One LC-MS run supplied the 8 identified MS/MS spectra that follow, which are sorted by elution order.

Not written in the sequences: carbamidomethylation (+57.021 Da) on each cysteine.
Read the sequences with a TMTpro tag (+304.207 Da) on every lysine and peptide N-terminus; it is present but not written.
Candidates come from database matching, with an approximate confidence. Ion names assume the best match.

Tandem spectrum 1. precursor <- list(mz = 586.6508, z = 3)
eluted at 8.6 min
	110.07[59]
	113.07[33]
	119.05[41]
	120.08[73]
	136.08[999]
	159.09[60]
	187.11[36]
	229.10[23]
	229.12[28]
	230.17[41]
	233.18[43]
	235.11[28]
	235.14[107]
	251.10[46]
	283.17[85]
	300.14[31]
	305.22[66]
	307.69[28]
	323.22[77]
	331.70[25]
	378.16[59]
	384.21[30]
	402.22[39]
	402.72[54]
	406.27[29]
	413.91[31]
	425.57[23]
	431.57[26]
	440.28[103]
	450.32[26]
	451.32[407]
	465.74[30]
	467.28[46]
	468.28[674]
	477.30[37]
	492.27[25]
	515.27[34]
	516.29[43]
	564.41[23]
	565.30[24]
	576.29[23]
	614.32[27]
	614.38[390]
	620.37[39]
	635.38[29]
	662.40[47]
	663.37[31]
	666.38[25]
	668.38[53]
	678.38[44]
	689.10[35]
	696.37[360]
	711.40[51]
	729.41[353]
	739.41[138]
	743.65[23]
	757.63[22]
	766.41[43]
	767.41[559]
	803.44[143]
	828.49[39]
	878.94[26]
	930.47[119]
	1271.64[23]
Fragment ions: imm. Y = 136.08, PM internal = 229.10, AY internal = 235.11, PMA internal = 300.14, tag ion = 305.22, y2²⁺ = 307.69, YVD internal = 378.16, a1 = 440.28, y1 = 451.32, b1 = 468.28, y2 = 614.38, a3 = 668.38, b3 = 696.37, y3-H2O = 711.40, y3 = 729.41, a4 = 739.41, b4 = 767.41, y4 = 828.49, b5 = 930.47
Top candidate: YPMAYVDYK (prob. 99%)
Elemental formula: C71[13C]14H126N12[15N]4O21S; Share of listed intensity explained: 71%; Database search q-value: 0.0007; Taxon: Homo sapiens

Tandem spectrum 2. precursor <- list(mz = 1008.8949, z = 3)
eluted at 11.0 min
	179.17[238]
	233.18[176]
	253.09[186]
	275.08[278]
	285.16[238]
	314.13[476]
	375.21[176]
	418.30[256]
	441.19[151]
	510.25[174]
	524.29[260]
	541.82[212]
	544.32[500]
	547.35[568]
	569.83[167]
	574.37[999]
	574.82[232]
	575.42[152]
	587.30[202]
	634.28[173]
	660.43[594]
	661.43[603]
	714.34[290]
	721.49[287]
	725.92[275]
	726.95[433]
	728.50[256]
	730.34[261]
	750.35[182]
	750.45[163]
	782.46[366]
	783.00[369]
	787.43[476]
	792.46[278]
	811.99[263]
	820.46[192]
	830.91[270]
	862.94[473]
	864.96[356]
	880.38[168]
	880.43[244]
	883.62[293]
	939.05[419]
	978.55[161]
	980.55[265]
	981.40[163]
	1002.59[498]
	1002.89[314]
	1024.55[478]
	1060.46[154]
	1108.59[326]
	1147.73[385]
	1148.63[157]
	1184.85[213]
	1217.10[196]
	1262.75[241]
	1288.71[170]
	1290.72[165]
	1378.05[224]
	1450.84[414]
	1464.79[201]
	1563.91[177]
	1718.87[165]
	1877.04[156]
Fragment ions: TPD internal = 314.13, b1 = 418.30, b2 = 547.35, y4²⁺ = 574.37, b3 = 660.43, y7²⁺ = 725.92, y8²⁺ = 782.46, a4 = 792.46, b4 = 820.46, y2 = 883.62, y12-H2O²⁺ = 980.55, precursor-H2O³⁺ = 1002.89, y4 = 1147.73, b7 = 1148.63, y5 = 1262.75, y7 = 1450.84, y8 = 1563.91, y11 = 1877.04
Top candidate: LEICNLTPDTLTSDTYKK (prob. 99%)
Elemental formula: C115[13C]21H225N25[15N]6O42S; Share of listed intensity explained: 35%; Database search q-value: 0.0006; Taxon: Homo sapiens

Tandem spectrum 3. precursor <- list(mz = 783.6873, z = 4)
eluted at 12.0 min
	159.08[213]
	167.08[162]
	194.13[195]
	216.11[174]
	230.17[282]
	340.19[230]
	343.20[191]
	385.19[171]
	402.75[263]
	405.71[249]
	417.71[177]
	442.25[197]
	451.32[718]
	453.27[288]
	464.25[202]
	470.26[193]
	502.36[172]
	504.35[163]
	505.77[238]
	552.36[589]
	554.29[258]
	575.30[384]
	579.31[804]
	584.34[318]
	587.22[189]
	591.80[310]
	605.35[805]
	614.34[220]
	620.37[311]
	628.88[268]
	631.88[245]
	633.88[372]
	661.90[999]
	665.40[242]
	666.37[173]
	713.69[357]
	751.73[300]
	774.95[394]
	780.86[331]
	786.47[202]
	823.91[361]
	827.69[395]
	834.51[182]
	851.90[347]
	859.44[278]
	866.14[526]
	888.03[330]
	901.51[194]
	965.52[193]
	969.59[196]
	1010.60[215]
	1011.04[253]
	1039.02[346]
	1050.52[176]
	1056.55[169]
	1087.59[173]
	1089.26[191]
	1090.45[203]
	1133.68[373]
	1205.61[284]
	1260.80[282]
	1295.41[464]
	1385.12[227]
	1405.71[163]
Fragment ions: IPE internal = 340.19, y1 = 451.32, IPEL internal = 453.27, y2 = 552.36, y8-NH3²⁺ = 591.80, b6²⁺ = 605.35, b7²⁺ = 661.90, y3-H2O = 665.40, b9²⁺ = 774.95, b11²⁺ = 888.03
Top candidate: GQTEGKIPELLASGMVDNMTK (prob. 90%)
Elemental formula: C117[13C]21H234N28[15N]6O42S2; Share of listed intensity explained: 26%; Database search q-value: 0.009; Taxon: Homo sapiens

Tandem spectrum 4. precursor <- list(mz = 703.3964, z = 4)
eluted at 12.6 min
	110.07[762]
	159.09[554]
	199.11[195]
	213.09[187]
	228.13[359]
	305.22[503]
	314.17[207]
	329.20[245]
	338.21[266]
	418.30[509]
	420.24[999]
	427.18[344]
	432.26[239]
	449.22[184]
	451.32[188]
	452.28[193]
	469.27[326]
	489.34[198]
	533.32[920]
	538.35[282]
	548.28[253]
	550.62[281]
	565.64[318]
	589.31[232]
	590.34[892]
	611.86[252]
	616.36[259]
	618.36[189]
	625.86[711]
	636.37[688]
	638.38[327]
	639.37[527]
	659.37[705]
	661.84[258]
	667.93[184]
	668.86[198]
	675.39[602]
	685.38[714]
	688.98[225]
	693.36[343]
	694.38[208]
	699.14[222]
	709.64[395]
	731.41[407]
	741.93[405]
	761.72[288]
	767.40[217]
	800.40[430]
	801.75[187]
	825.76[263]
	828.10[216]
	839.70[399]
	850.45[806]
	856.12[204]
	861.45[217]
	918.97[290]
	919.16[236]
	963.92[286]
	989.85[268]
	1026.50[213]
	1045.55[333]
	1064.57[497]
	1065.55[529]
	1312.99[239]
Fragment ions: imm. H = 110.07, tag ion = 305.22, VDV internal = 314.17, y3-H2O²⁺ = 329.20, y3²⁺ = 338.21, PHVD internal = 449.22, y1 = 451.32, b6²⁺ = 469.27, y2 = 538.35, PHVDV internal = 548.28, b3 = 590.34, b9²⁺ = 625.86, b10²⁺ = 675.39, precursor-NH3⁴⁺ = 699.14, y10²⁺ = 731.41, y16-H2O²⁺ = 1045.55
Top candidate: GLDIPHVDVVVNFDIPTHSK (prob. 90%)
Elemental formula: C116[13C]14H206N28[15N]4O36; Share of listed intensity explained: 27%; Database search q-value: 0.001; Taxon: Homo sapiens

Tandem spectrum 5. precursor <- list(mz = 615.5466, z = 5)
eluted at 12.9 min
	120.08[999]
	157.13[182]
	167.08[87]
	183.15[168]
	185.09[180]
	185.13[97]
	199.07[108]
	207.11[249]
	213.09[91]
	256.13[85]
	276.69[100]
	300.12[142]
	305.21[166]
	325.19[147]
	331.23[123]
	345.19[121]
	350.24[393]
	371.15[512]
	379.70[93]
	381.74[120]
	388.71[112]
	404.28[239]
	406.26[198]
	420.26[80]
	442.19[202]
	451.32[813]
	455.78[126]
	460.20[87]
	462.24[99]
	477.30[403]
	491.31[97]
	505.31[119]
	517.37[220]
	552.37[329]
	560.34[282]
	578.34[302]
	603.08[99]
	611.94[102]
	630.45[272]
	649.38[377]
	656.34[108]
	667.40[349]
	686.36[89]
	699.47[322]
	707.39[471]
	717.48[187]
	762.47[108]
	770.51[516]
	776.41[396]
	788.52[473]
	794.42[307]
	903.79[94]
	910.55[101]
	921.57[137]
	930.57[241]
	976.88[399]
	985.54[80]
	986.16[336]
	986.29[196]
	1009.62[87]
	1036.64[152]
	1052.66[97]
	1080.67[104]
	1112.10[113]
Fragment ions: imm. F = 120.08, AL-CO internal = 157.13, DP-CO internal = 185.09, AL internal = 185.13, DP internal = 213.09, y2²⁺ = 276.69, SDP internal = 300.12, tag ion = 305.21, y3-H2O²⁺ = 325.19, ASDP internal = 371.15, y4-H2O²⁺ = 381.74, b1 = 406.26, y1 = 451.32, b2 = 477.30, y2 = 552.37, b3-H2O = 560.34, b3 = 578.34, precursor-H2O⁵⁺ = 611.94, y3-H2O = 649.38, y3 = 667.40, b4 = 707.39, y4-H2O = 762.47, b5-H2O = 776.41, b5 = 794.42, y14²⁺ = 930.57, b18²⁺ = 1112.10
Top candidate: TATESFASDPILYRPVAVALDTK (prob. 90%)
Elemental formula: C127[13C]14H227N29[15N]4O42; Share of listed intensity explained: 53%; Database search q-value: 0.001; Taxon: Homo sapiens

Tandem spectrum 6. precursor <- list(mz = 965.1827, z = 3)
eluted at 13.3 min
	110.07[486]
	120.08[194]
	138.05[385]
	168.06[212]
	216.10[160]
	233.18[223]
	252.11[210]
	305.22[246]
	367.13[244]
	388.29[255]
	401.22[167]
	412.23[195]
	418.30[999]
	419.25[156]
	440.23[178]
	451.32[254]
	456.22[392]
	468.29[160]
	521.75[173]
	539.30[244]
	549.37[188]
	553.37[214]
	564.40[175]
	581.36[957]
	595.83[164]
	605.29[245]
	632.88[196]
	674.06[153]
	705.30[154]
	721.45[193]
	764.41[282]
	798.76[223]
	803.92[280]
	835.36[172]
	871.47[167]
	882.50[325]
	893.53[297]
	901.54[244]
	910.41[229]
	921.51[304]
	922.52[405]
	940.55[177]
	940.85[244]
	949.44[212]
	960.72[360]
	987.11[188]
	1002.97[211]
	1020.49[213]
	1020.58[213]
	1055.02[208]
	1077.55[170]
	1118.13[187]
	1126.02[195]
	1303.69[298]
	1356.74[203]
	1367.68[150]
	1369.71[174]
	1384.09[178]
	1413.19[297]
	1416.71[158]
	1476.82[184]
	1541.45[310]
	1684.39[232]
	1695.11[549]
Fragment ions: imm. H = 110.07, imm. F = 120.08, HND internal = 367.13, b1 = 418.30, PWGV internal = 440.23, y1 = 451.32, y6²⁺ = 539.30, a2 = 553.37, y2 = 564.40, b2 = 581.36, b5 = 921.51, y5-H2O = 922.52, y5 = 940.55, b6 = 1020.58, y8 = 1303.69, b10 = 1476.82
Top candidate: LYPWGVVEVENPEHNDFLK (prob. 99%)
Elemental formula: C123[13C]14H203N27[15N]4O37; Share of listed intensity explained: 34%; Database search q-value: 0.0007; Taxon: Homo sapiens

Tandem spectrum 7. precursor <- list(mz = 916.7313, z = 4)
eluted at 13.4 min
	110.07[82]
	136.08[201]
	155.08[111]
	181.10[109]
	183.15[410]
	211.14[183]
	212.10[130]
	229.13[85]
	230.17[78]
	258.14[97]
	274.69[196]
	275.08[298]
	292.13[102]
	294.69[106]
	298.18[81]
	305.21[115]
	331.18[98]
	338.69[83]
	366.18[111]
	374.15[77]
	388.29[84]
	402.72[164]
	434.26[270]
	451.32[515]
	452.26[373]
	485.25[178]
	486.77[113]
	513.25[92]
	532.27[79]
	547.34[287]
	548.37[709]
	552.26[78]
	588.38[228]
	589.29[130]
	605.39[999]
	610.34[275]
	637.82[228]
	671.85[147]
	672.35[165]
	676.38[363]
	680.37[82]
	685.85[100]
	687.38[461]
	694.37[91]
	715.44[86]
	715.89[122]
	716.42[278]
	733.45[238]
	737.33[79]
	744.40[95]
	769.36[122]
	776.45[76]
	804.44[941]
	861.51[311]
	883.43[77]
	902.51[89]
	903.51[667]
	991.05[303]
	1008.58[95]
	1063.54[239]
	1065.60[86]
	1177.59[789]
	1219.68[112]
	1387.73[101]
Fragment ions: imm. Y = 136.08, GP internal = 155.08, PI-CO internal = 183.15, PI internal = 211.14, NP internal = 212.10, ISG internal = 258.14, y2²⁺ = 274.69, CN internal = 275.08, YQ internal = 292.13, tag ion = 305.21, PGPGG internal = 366.18, VCN internal = 374.15, b1 = 434.26, y1 = 451.32, PGPGGF internal = 513.25, b2 = 547.34, y2 = 548.37, y3 = 605.39, y10²⁺ = 610.34, b3 = 676.38, y12²⁺ = 687.38, y4-H2O = 715.44, y13²⁺ = 715.89, y4-NH3 = 716.42, y4 = 733.45, y14²⁺ = 744.40, a4 = 776.45, b4 = 804.44, y6 = 861.51, b5 = 903.51, y7 = 1008.58, b6 = 1063.54, y8 = 1065.60, b7 = 1177.59, y10 = 1219.68, b9 = 1387.73
Top candidate: ELEQVCNPIISGLYQGAGGPGPGGFGAQGPK (prob. 99%)
Elemental formula: C150[13C]14H257N39[15N]4O49S; Share of listed intensity explained: 74%; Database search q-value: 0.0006; Taxon: Homo sapiens

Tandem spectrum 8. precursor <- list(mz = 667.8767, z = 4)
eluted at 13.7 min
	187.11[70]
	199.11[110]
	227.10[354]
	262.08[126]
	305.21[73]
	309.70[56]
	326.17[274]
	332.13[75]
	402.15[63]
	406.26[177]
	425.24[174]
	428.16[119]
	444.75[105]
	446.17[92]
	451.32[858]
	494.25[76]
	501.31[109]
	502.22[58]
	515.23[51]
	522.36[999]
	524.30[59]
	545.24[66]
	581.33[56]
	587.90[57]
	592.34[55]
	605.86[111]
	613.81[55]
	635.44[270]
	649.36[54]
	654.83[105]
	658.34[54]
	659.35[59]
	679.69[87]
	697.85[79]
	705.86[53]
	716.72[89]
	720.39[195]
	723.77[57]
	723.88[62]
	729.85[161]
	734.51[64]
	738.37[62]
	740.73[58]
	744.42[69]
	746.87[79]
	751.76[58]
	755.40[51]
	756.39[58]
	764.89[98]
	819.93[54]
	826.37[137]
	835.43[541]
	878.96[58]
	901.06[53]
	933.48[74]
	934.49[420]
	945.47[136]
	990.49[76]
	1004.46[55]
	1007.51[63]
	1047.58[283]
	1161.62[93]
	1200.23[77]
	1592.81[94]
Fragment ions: PE-CO internal = 199.11, PE internal = 227.10, NM[+15.9949] internal = 262.08, tag ion = 305.21, VPE internal = 326.17, b1 = 406.26, VPEV internal = 425.24, y1 = 451.32, y2 = 522.36, b2 = 592.34, y3 = 635.44, b3 = 649.36, b4 = 720.39, y4 = 734.51, b5 = 835.43, b6 = 934.49, b7 = 1047.58, b8 = 1161.62, b12-NH3 = 1592.81
Top candidate: TWGADVINM[+15.9949]TTVPEVVLAK (prob. 99%)
Elemental formula: C108[13C]14H200N24[15N]4O35S; Share of listed intensity explained: 61%; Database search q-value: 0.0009; Taxon: Homo sapiens

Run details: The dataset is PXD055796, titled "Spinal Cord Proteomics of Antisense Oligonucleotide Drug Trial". Derived from Homo sapiens. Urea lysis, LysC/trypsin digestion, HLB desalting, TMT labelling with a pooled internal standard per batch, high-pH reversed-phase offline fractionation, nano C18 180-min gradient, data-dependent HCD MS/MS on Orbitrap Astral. Conditions of this sample: run type: fraction series; material: spinal cord tissue; extract: high-pH reversed-phase peptide fraction; fraction: 06. Digestion: trypsin. The measurements used Orbitrap Astral as the mass spectrometer and HCD for fragmentation.